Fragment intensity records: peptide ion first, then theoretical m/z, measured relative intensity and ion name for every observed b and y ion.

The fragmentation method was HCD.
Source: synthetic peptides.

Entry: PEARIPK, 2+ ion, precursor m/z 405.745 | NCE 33
713.430[100] <y6>; 584.388[69] <y5>; 454.241[35] <b4>; 244.166[34] <y2>; 567.325[16] <b5>
227.103[14] <b2>; 227.624[13] <b4^2>; 147.113[8] <y1>; 284.166[6] <b5^2>; 513.351[5] <y4>
357.250[3] <y3>; 292.698[2] <y5^2>; 298.140[2] <b3>; 332.692[2] <b6^2>

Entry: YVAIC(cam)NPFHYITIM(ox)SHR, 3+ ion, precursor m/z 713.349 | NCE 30
938.453[100] <y15^2>; 263.139[63] <b2>; 846.393[46] <y13^2>; 334.176[28] <b3>; 709.356[27] <y11^2>
902.935[26] <y14^2>; 1036.524[22] <y8>; 760.377[19] <y6>; 873.461[16] <y7>; 766.377[12] <y12^2>
1173.583[12] <y9>; 175.119[11] <y1>; 587.295[10] <y9^2>; 987.987[8] <y16^2>; 546.245[7] <y4>
659.329[7] <y5>; 1417.704[6] <y11>; 399.210[5] <y3>; 660.830[2] <y10^2>; 1320.652[2] <y10>
380.692[1] <y6^2>; 1531.747[1] <y12>

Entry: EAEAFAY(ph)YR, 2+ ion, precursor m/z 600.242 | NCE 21
652.249[100] <y4>; 799.317[82] <y5>; 581.212[38] <y3>; 870.355[36] <y6>; 201.087[20] <b2>
330.130[14] <b3>; 999.397[14] <y7>; 500.202[13] <y7^2>; 338.182[12] <y2>; 401.167[12] <b4>
400.162[10] <y5^2>; 435.681[9] <y6^2>; 548.235[9] <b5>; 619.272[5] <b6>; 175.119[4] <y1>
535.721[3] <y8^2>; 862.302[2] <b7>

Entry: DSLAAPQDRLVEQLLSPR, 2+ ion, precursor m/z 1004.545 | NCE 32
947.031[100] <y17^2>; 605.867[43] <y10^2>; 713.430[9] <y6>; 175.119[7] <y1>; 387.187[7] <b4>
775.936[7] <y13^2>; 1295.659[7] <b12>; 272.172[6] <y2>; 811.455[6] <y14^2>; 316.150[5] <b3>
359.204[5] <y3>; 842.473[4] <y7>; 846.973[4] <y15^2>; 1054.625[4] <y9>; 1649.886[4] <b15>
1736.918[4] <b16>; 458.225[3] <b5>; 712.362[3] <b13^2>; 1536.802[3] <b14>; 472.288[2] <y4>
585.372[2] <y5>; 941.541[2] <y8>; 954.464[2] <b9>; 1423.718[2] <b13>; 1621.902[2] <y14>
203.066[1] <b2>; 768.904[1] <b14^2>; 903.515[1] <y16^2>; 1166.616[1] <b11>

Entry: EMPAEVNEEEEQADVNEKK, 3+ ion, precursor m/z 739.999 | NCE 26
979.453[100] <y17^2>; 830.887[24] <y14^2>; 781.352[19] <y13^2>; 895.408[19] <y15^2>; 930.927[19] <y16^2>
261.090[12] <b2>; 732.389[5] <y6>; 803.426[5] <y7>; 724.331[2] <y12^2>

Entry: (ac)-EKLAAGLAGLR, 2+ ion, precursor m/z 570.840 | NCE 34
728.441[100] <y8>; 657.404[51] <y7>; 841.525[47] <y9>; 586.367[38] <y6>; 413.239[24] <b3>
485.314[22] <y10^2>; 300.155[10] <b2>; 484.277[10] <b4>; 175.119[9] <y1>; 416.262[9] <y4>
529.346[6] <y5>; 345.224[5] <y3>; 555.314[2] <b5>; 969.620[2] <y10>

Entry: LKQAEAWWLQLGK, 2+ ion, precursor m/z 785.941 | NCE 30
242.186[100] <b2>; 1201.636[82] <y10>; 370.245[79] <b3>; 1329.695[79] <y11>; 744.440[67] <y6>
204.134[66] <y2>; 317.218[61] <y3>; 558.361[60] <y5>; 930.520[60] <y7>; 729.399[59] <y12^2>
1001.557[56] <y8>; 445.277[51] <y4>; 1130.599[42] <y9>; 570.325[21] <b5>; 641.362[20] <b6>
827.441[20] <b7>; 147.113[19] <y1>; 1013.520[19] <b8>; 1126.604[18] <b9>; 441.282[16] <b4>
1254.663[13] <b10>; 1367.747[10] <b11>; 665.351[6] <y11^2>; 507.264[3] <b8^2>; 627.835[3] <b10^2>
563.806[2] <b9^2>; 1424.769[1] <b12>

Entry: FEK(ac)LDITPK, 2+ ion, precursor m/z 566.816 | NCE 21
856.514[100] <y7>; 686.408[60] <y6>; 447.224[55] <b3>; 277.118[53] <b2>; 244.166[44] <y2>
573.324[36] <y5>; 428.761[35] <y7^2>; 345.213[30] <y3>; 493.282[23] <y8^2>; 458.297[20] <y4>
675.335[18] <b5>; 889.467[17] <b7>; 788.419[15] <b6>; 560.308[14] <b4>; 985.556[11] <y8>
147.113[3] <y1>

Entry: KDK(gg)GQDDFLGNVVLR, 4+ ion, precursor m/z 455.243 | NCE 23
387.271[100] <y3>; 666.813[76] <b11^2>; 288.203[67] <y2>; 524.738[32] <b8^2>; 581.280[27] <b9^2>
609.791[26] <b10^2>; 486.340[21] <y4>; 716.347[19] <b12^2>; 657.404[17] <y6>; 600.383[9] <y5>
194.139[7] <y3^2>; 175.119[6] <y1>; 243.674[6] <y4^2>; 444.877[5] <b11^3>; 451.204[5] <b7^2>
1048.469[5] <b8>; 244.129[4] <b2>; 901.401[3] <b7>; 300.695[2] <y5^2>; 486.267[2] <b3>
543.289[2] <b4>; 671.347[2] <b5>; 329.206[1] <y6^2>; 336.177[1] <b5^2>; 393.691[1] <b6^2>

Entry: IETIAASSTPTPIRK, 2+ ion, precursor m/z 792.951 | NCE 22
671.888[100] <y13^2>; 711.451[61] <y6>; 986.563[54] <y9>; 1128.637[48] <y11>; 1057.600[47] <y10>
899.531[33] <y8>; 344.182[30] <b3>; 812.499[29] <y7>; 513.351[23] <y4>; 243.134[21] <b2>
528.303[17] <b5>; 599.340[16] <b6>; 621.364[16] <y12^2>; 736.409[16] <y14^2>; 719.899[12] <b14^2>
147.113[10] <y1>; 303.214[10] <y2>; 457.266[10] <b4>; 564.822[10] <y11^2>; 1342.769[10] <y13>
874.452[8] <b9>; 529.304[6] <y10^2>; 1438.790[6] <b14>; 686.372[5] <b7>

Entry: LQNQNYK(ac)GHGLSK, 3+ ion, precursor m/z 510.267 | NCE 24
644.326[100] <y11^2>; 242.150[25] <b2>; 708.355[14] <y12^2>; 598.331[9] <y6>; 523.275[7] <y9^2>
587.304[6] <y10^2>; 466.253[4] <y8^2>; 768.436[4] <y7>; 234.145[3] <y2>; 404.250[3] <y4>
1045.542[3] <y9>; 147.113[2] <y1>; 356.193[2] <b3>; 384.722[2] <y7^2>; 691.844[2] <b12^2>
931.500[2] <y8>; 299.669[1] <y6^2>; 484.251[1] <b4>; 541.309[1] <y5>; 761.358[1] <b6>